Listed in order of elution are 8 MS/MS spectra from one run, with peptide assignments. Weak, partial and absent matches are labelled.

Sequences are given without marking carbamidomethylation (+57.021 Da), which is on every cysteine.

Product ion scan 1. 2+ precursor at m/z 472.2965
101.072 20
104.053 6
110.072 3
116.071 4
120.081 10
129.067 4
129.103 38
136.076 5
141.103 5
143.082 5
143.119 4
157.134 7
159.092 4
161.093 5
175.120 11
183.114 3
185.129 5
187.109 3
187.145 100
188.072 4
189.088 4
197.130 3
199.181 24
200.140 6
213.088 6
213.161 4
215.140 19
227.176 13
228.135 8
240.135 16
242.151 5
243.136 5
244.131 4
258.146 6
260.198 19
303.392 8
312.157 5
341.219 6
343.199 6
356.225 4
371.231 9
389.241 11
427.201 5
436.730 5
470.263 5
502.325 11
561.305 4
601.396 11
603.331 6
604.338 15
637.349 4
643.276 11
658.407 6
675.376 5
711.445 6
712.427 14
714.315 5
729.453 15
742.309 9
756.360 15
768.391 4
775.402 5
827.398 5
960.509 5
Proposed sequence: TLQVIEKL 0.99
Assignments:
101.072 20 imm(Q)
104.053 6 unknown
110.072 3 unknown
116.071 4 unknown
120.081 10 unknown
129.067 4 unknown
129.103 38 unknown
136.076 5 unknown
141.103 5 unknown
143.082 5 unknown
143.119 4 unknown
157.134 7 unknown
159.092 4 unknown
161.093 5 unknown
175.120 11 unknown
183.114 3 unknown
185.129 5 unknown
187.109 3 unknown
187.145 100 a(2)
188.072 4 unknown
189.088 4 unknown
197.130 3 b(2)-H2O
199.181 24 unknown
200.140 6 unknown
213.088 6 unknown
213.161 4 unknown
215.140 19 b(2)
227.176 13 unknown
228.135 8 unknown
240.135 16 unknown
242.151 5 unknown
243.136 5 unknown
244.131 4 unknown
258.146 6 unknown
260.198 19 y(2)
303.392 8 unknown
312.157 5 unknown
341.219 6 LQV internal
343.199 6 b(3)
356.225 4 y(6)-H2O 2+
371.231 9 y(3)-H2O
389.241 11 y(3)
427.201 5 unknown
436.730 5 unknown
470.263 5 QVIE internal
502.325 11 y(4)
561.305 4 unknown
601.396 11 y(5)
603.331 6 unknown
604.338 15 unknown
637.349 4 unknown
643.276 11 unknown
658.407 6 unknown
675.376 5 unknown
711.445 6 y(6)-H2O
712.427 14 y(6)-NH3
714.315 5 unknown
729.453 15 y(6)
742.309 9 unknown
756.360 15 unknown
768.391 4 unknown
775.402 5 unknown
827.398 5 unknown
960.509 5 unknown

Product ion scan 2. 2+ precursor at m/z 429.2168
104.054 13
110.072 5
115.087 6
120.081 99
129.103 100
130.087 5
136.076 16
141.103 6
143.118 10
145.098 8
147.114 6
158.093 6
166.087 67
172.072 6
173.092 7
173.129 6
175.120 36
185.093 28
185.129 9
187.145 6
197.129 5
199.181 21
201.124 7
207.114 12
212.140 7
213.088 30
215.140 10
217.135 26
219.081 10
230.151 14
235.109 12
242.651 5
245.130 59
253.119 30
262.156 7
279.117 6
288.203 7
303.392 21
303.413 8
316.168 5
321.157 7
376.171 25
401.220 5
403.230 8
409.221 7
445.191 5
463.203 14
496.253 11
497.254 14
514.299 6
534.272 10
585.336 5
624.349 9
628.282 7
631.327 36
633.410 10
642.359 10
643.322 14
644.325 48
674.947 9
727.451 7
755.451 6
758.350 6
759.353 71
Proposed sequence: TKPFMSF 0.75
Assignments:
104.054 13 imm(M)
110.072 5 unknown
115.087 6 unknown
120.081 99 imm(F)
129.103 100 unknown
130.087 5 unknown
136.076 16 unknown
141.103 6 unknown
143.118 10 unknown
145.098 8 unknown
147.114 6 unknown
158.093 6 unknown
166.087 67 y(1)
172.072 6 unknown
173.092 7 unknown
173.129 6 unknown
175.120 36 unknown
185.093 28 unknown
185.129 9 unknown
187.145 6 unknown
197.129 5 unknown
199.181 21 unknown
201.124 7 unknown
207.114 12 unknown
212.140 7 b(2)-H2O
213.088 30 unknown
215.140 10 unknown
217.135 26 unknown
219.081 10 unknown
230.151 14 b(2)
235.109 12 y(2)-H2O
242.651 5 unknown
245.130 59 unknown
253.119 30 y(2)
262.156 7 unknown
279.117 6 unknown
288.203 7 unknown
303.392 21 unknown
303.413 8 unknown
316.168 5 unknown
321.157 7 unknown
376.171 25 PFM internal
401.220 5 unknown
403.230 8 unknown
409.221 7 unknown
445.191 5 unknown
463.203 14 PFMS internal
496.253 11 unknown
497.254 14 unknown
514.299 6 unknown
534.272 10 unknown
585.336 5 unknown
624.349 9 unknown
628.282 7 y(5)
631.327 36 unknown
633.410 10 unknown
642.359 10 unknown
643.322 14 unknown
644.325 48 unknown
674.947 9 unknown
727.451 7 unknown
755.451 6 unknown
758.350 6 unknown
759.353 71 unknown

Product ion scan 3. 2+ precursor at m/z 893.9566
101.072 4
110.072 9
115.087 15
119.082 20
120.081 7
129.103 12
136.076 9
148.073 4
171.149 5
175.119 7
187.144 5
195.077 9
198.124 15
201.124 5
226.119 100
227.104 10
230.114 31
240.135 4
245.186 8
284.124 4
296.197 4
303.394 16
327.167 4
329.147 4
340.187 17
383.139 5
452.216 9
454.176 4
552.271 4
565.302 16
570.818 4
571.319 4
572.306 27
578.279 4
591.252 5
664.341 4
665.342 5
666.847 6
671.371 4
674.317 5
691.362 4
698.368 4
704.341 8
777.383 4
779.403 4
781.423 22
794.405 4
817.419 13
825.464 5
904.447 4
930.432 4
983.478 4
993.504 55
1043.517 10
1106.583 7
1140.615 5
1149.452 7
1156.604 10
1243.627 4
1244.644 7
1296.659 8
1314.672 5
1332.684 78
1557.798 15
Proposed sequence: TQPQPEIPDGPSHLLSA 0.90
Assignments:
101.072 4 imm(Q)
110.072 9 imm(H)
115.087 15 unknown
119.082 20 unknown
120.081 7 unknown
129.103 12 unknown
136.076 9 unknown
148.073 4 unknown
171.149 5 unknown
175.119 7 unknown
187.144 5 unknown
195.077 9 unknown
198.124 15 unknown
201.124 5 unknown
226.119 100 unknown
227.104 10 unknown
230.114 31 b(2)
240.135 4 unknown
245.186 8 unknown
284.124 4 unknown
296.197 4 unknown
303.394 16 unknown
327.167 4 b(3)
329.147 4 unknown
340.187 17 PEI internal
383.139 5 unknown
452.216 9 PQPE internal
454.176 4 unknown
552.271 4 PEIPD internal
565.302 16 PQPEI internal
570.818 4 unknown
571.319 4 unknown
572.306 27 unknown
578.279 4 unknown
591.252 5 PDGPSH internal
664.341 4 unknown
665.342 5 unknown
666.847 6 y(13) 2+
671.371 4 unknown
674.317 5 unknown
691.362 4 unknown
698.368 4 unknown
704.341 8 unknown
777.383 4 b(7)-NH3
779.403 4 y(15) 2+
781.423 22 y(8)
794.405 4 b(7)
817.419 13 unknown
825.464 5 unknown
904.447 4 unknown
930.432 4 unknown
983.478 4 unknown
993.504 55 y(10)
1043.517 10 unknown
1106.583 7 y(11)
1140.615 5 unknown
1149.452 7 unknown
1156.604 10 unknown
1243.627 4 unknown
1244.644 7 unknown
1296.659 8 unknown
1314.672 5 y(13)-H2O
1332.684 78 y(13)
1557.798 15 y(15)

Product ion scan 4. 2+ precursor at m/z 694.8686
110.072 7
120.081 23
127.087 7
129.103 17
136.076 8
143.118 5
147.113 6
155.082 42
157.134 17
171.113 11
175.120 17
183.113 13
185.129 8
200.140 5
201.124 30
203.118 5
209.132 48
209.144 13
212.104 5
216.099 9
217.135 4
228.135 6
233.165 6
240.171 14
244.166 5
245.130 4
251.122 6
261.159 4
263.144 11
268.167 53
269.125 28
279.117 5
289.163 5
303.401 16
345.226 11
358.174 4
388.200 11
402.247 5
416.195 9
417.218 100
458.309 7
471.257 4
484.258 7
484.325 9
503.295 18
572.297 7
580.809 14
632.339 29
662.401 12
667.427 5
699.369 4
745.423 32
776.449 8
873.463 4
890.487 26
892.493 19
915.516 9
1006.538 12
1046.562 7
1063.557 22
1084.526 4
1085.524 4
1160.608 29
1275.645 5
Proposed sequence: EVPGNFLETINR 0.99
Assignments:
110.072 7 unknown
120.081 23 imm(F)
127.087 7 unknown
129.103 17 unknown
136.076 8 unknown
143.118 5 unknown
147.113 6 unknown
155.082 42 unknown
157.134 17 unknown
171.113 11 unknown
175.120 17 y(1)
183.113 13 unknown
185.129 8 unknown
200.140 5 unknown
201.124 30 a(2)
203.118 5 unknown
209.132 48 unknown
209.144 13 unknown
212.104 5 unknown
216.099 9 unknown
217.135 4 unknown
228.135 6 unknown
233.165 6 unknown
240.171 14 unknown
244.166 5 unknown
245.130 4 unknown
251.122 6 unknown
261.159 4 unknown
263.144 11 unknown
268.167 53 unknown
269.125 28 PGN internal
279.117 5 unknown
289.163 5 y(2)
303.401 16 unknown
345.226 11 unknown
358.174 4 unknown
388.200 11 unknown
402.247 5 y(3)
416.195 9 PGNF internal
417.218 100 unknown
458.309 7 unknown
471.257 4 unknown
484.258 7 unknown
484.325 9 unknown
503.295 18 y(4)
572.297 7 y(10)-NH3 2+
580.809 14 y(10) 2+
632.339 29 y(5)
662.401 12 unknown
667.427 5 unknown
699.369 4 unknown
745.423 32 y(6)
776.449 8 unknown
873.463 4 unknown
890.487 26 unknown
892.493 19 y(7)
915.516 9 unknown
1006.538 12 y(8)
1046.562 7 unknown
1063.557 22 y(9)
1084.526 4 unknown
1085.524 4 unknown
1160.608 29 y(10)
1275.645 5 unknown

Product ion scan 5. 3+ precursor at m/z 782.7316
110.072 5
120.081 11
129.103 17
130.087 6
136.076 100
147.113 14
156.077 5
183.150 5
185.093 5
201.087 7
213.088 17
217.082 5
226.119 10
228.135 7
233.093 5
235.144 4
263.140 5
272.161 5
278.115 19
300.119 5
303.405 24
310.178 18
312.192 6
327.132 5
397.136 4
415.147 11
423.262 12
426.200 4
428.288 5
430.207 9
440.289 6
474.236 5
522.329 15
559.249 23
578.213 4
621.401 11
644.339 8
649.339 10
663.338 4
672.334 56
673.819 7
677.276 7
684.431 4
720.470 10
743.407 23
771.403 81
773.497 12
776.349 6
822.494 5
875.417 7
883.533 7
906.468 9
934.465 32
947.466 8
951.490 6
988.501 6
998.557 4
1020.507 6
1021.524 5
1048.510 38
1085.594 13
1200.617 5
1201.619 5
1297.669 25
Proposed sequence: RGTDEIVYNPDSDYVVVIYK isolated at M+1 0.99
Assignments:
110.072 5 unknown
120.081 11 unknown
129.103 17 y(1)-H2O
130.087 6 y(1)-NH3
136.076 100 imm(Y)
147.113 14 y(1)
156.077 5 unknown
183.150 5 unknown
185.093 5 PD-CO internal
201.087 7 unknown
213.088 17 PD internal
217.082 5 TD internal
226.119 10 unknown
228.135 7 unknown
233.093 5 unknown
235.144 4 VY-CO internal
263.140 5 VY internal
272.161 5 unknown
278.115 19 YN internal
300.119 5 PDS internal
303.405 24 unknown
310.178 18 y(2)
312.192 6 unknown
327.132 5 NPD internal
397.136 4 unknown
415.147 11 PDSD internal
423.262 12 y(3)
426.200 4 unknown
428.288 5 unknown
430.207 9 b(4)
440.289 6 unknown
474.236 5 VYNP internal
522.329 15 y(4)
559.249 23 b(5)
578.213 4 PDSDY internal
621.401 11 y(5)
644.339 8 a(6)
649.339 10 y(11) 2+
663.338 4 unknown
672.334 56 b(6)
673.819 7 unknown
677.276 7 PDSDYV internal
684.431 4 unknown
720.470 10 y(6)
743.407 23 a(7)
771.403 81 b(7)
773.497 12 unknown
776.349 6 unknown
822.494 5 unknown
875.417 7 unknown
883.533 7 y(7)
906.468 9 a(8)
934.465 32 b(8)
947.466 8 unknown
951.490 6 unknown
988.501 6 unknown
998.557 4 y(8)
1020.507 6 unknown
1021.524 5 unknown
1048.510 38 b(9)
1085.594 13 y(9)
1200.617 5 y(10)
1201.619 5 y(10) 13C
1297.669 25 y(11)

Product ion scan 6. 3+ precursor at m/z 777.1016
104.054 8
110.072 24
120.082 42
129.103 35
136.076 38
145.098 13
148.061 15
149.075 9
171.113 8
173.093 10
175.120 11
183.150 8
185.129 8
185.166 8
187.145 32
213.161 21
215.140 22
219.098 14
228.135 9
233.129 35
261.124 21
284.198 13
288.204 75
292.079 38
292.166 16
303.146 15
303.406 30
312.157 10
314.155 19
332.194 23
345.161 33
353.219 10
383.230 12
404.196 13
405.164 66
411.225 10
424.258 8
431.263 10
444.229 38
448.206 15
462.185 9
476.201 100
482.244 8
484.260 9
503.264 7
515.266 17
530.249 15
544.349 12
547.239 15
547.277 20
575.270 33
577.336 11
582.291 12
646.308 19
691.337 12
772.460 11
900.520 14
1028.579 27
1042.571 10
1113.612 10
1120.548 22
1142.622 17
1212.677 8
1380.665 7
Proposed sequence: TLYKAPNSQLVAHEFILDIR isolated at M+1 0.80
Assignments:
104.054 8 unknown
110.072 24 imm(H)
120.082 42 imm(F)
129.103 35 unknown
136.076 38 imm(Y)
145.098 13 unknown
148.061 15 unknown
149.075 9 unknown
171.113 8 unknown
173.093 10 unknown
175.120 11 y(1)
183.150 8 unknown
185.129 8 unknown
185.166 8 unknown
187.145 32 a(2)
213.161 21 unknown
215.140 22 b(2)
219.098 14 unknown
228.135 9 unknown
233.129 35 unknown
261.124 21 unknown
284.198 13 LVA internal
288.204 75 y(2)
292.079 38 unknown
292.166 16 unknown
303.146 15 unknown
303.406 30 unknown
312.157 10 unknown
314.155 19 unknown
332.194 23 unknown
345.161 33 unknown
353.219 10 unknown
383.230 12 unknown
404.196 13 unknown
405.164 66 unknown
411.225 10 unknown
424.258 8 unknown
431.263 10 unknown
444.229 38 unknown
448.206 15 unknown
462.185 9 unknown
476.201 100 unknown
482.244 8 unknown
484.260 9 unknown
503.264 7 unknown
515.266 17 unknown
530.249 15 unknown
544.349 12 unknown
547.239 15 unknown
547.277 20 unknown
575.270 33 unknown
577.336 11 b(5)
582.291 12 unknown
646.308 19 unknown
691.337 12 unknown
772.460 11 unknown
900.520 14 unknown
1028.579 27 unknown
1042.571 10 y(8)
1113.612 10 y(9)
1120.548 22 unknown
1142.622 17 unknown
1212.677 8 y(10)
1380.665 7 unknown

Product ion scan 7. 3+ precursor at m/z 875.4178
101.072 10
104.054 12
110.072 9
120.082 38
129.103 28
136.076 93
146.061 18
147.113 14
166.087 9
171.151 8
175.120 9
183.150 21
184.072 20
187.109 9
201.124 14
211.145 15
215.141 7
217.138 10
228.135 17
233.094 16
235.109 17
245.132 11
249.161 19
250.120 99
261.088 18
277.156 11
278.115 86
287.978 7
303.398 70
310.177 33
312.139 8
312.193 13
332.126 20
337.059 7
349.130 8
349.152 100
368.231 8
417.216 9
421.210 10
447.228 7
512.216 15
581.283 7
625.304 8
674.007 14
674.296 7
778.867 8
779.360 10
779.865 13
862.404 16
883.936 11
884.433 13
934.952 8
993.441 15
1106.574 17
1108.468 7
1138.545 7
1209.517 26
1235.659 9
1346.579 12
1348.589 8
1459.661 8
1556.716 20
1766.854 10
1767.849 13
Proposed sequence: NYAYLMTPLPLHTDMPYYEYK isolated at M+1 0.99
Assignments:
101.072 10 unknown
104.054 12 imm(M)
110.072 9 imm(H)
120.082 38 unknown
129.103 28 y(1)-H2O
136.076 93 imm(Y)
146.061 18 unknown
147.113 14 y(1)
166.087 9 unknown
171.151 8 unknown
175.120 9 unknown
183.150 21 PL-CO internal
184.072 20 unknown
187.109 9 unknown
201.124 14 unknown
211.145 15 PL internal
215.141 7 unknown
217.138 10 LM-CO internal
228.135 17 unknown
233.094 16 MT internal
235.109 17 YA internal
245.132 11 LM internal
249.161 19 YL-CO internal
250.120 99 a(2)
261.088 18 b(2)-NH3
277.156 11 YL internal
278.115 86 b(2)
287.978 7 unknown
303.398 70 unknown
310.177 33 y(2)
312.139 8 unknown
312.193 13 TPL internal
332.126 20 b(3)-NH3
337.059 7 unknown
349.130 8 unknown
349.152 100 b(3)
368.231 8 unknown
417.216 9 unknown
421.210 10 y(3)-H2O
447.228 7 unknown
512.216 15 b(4)
581.283 7 unknown
625.304 8 b(5)
674.007 14 unknown
674.296 7 unknown
778.867 8 y(12) 2+
779.360 10 unknown
779.865 13 unknown
862.404 16 y(6)
883.936 11 y(14) 2+
884.433 13 y(14) 2+ 13C
934.952 8 unknown
993.441 15 y(7)
1106.574 17 unknown
1108.468 7 y(8)
1138.545 7 unknown
1209.517 26 y(9)
1235.659 9 unknown
1346.579 12 y(10)
1348.589 8 unknown
1459.661 8 y(11)
1556.716 20 y(12)
1766.854 10 y(14)
1767.849 13 y(14) 13C

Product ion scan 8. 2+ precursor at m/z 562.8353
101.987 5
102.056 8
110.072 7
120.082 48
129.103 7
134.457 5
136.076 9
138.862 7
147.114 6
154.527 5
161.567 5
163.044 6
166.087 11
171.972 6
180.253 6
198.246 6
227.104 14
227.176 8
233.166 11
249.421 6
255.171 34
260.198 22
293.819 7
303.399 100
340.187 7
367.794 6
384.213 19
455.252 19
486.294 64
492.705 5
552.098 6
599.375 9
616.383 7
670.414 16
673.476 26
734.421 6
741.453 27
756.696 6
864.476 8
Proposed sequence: (+27.99)-LLEAAIPELK 0.90
Assignments:
101.987 5 unknown
102.056 8 imm(E)
110.072 7 unknown
120.082 48 unknown
129.103 7 y(1)-H2O
134.457 5 unknown
136.076 9 unknown
138.862 7 unknown
147.114 6 y(1)
154.527 5 unknown
161.567 5 unknown
163.044 6 unknown
166.087 11 unknown
171.972 6 unknown
180.253 6 unknown
198.246 6 unknown
227.104 14 unknown
227.176 8 a(2)
233.166 11 unknown
249.421 6 unknown
255.171 34 b(2)
260.198 22 y(2)
293.819 7 unknown
303.399 100 unknown
340.187 7 IPE internal
367.794 6 unknown
384.213 19 b(3)
455.252 19 b(4)
486.294 64 y(4)
492.705 5 unknown
552.098 6 unknown
599.375 9 y(5)
616.383 7 unknown
670.414 16 y(6)
673.476 26 unknown
734.421 6 unknown
741.453 27 y(7)
756.696 6 unknown
864.476 8 unknown

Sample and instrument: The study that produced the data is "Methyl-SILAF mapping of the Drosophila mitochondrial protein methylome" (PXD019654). organism=Drosophila melanogaster. Enzyme used for proteolysis: trypsin. Fragmentation method: HCD.